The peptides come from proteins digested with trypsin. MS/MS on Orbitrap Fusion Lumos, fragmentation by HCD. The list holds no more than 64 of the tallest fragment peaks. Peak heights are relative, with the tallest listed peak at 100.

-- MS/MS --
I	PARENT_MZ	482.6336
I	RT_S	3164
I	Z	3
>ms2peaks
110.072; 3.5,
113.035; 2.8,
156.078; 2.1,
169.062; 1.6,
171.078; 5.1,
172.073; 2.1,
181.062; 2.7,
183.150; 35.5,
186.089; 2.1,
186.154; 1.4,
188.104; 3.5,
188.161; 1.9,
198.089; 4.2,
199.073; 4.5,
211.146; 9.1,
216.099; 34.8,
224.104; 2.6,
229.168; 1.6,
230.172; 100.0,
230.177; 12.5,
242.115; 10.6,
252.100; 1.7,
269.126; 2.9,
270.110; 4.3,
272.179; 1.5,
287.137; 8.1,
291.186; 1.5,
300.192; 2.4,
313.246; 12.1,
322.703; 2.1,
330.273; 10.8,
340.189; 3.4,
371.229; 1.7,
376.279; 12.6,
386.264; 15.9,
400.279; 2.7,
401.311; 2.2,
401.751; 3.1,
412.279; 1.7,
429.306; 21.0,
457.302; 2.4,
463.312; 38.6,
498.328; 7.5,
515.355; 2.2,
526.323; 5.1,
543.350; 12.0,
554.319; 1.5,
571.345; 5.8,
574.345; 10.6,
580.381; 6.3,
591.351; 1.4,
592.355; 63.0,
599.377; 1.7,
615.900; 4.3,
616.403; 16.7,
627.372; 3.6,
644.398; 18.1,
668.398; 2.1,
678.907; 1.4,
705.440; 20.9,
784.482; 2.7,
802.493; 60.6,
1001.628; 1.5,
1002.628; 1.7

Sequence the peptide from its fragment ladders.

In neutral form, the 3+ precursor at m/z 482.6336 has a mass of 1444.879 Da.

y-ion series, C-terminus onward, starting at 19.018 (water plus a proton):
y1 376.279: +357.261 = K(+229.16)
y2 463.312: +87.033 = S
y3 592.355: +129.043 = E
y4 705.440: +113.085 = L/I
y5 802.493: +97.053 = P
Gap between the last y ion and the whole peptide (MH+): 643.39 = a gap of unknown composition

b series (read from the N-terminus; start 1.007, a proton):
b2 216.099: +215.092 = a gap consistent with N + T, or Q + S
b3 287.137: +71.038 = A
b4 644.398: +357.261 = K(+229.16)

Partial sequence: [215.092]AK[TMT6plex]PLESK[TMT6plex]. L stands for leucine or isoleucine, which have the same mass.

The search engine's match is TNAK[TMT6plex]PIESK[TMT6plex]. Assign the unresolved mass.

TN weighs 215.091, for the gap of 215.092.
Peptide mass: 1444.866 Da (calculated).

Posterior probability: 0.99
Peak assignments: 376.279 -> y1, 463.312 -> y2, 592.355 -> y3, 705.440 -> y4, 802.493 -> y5, 401.751 -> y5(2+), 580.381 -> y6(2+), 615.900 -> y7(2+), 216.099 -> b2, 287.137 -> b3, 644.398 -> b4, 322.703 -> b4(2+), 371.229 -> b5(2+), 574.345 -> y3-H2O, 784.482 -> y5-H2O, 198.089 -> b2-H2O, 199.073 -> b2-NH3, 269.126 -> b3-H2O, 270.110 -> b3-NH3, 627.372 -> b4-NH3, 188.104 -> a2, 616.403 -> a4, 183.150 -> internal PI-CO, 186.089 -> internal NA, 211.146 -> internal PI, 340.189 -> internal PIE, 401.311 -> internal AK[TMT6plex]-CO, 429.306 -> internal AK[TMT6plex], 543.350 -> internal NAK[TMT6plex], 230.172 -> intact tag